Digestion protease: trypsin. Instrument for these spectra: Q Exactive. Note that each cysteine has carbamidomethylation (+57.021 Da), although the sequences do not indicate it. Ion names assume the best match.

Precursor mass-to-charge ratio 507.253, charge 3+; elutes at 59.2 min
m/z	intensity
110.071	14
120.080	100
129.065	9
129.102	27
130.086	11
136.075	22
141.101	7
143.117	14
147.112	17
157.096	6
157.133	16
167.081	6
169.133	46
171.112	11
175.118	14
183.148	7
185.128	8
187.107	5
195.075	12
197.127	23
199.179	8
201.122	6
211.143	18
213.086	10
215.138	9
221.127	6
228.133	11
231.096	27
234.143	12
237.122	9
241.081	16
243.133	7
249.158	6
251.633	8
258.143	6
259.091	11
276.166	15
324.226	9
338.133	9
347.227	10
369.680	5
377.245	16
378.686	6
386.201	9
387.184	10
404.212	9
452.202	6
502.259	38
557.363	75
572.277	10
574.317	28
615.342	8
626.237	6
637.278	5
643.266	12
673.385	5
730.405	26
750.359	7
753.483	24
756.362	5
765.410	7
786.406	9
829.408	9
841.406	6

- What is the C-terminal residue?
  Lysine (K)

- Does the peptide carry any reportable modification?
  No, none.

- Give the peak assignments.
  y1+ +K (147.11), y3+ +QE (404.21), y5+ +AV (574.32), y6+ +V (673.39), y7+ +G (730.41), b2+ +IE (243.13), b6+ (643.27), y1-H2O+ (129.10), y1-NH3+ (130.09), y2-H2O+ (258.14), y3-H2O+ (386.20), y3-NH3+ (387.18), b6-NH3+ (626.24), a2+ (215.14), int GVA (228.13), imm. F (120.08)

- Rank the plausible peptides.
    IEDGNNFGVAVQEK (0.99)

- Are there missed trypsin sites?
  The peptide contains none.

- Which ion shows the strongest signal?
  The m/z 120.080 peak is imm. F, meaning the immonium ion of phenylalanine.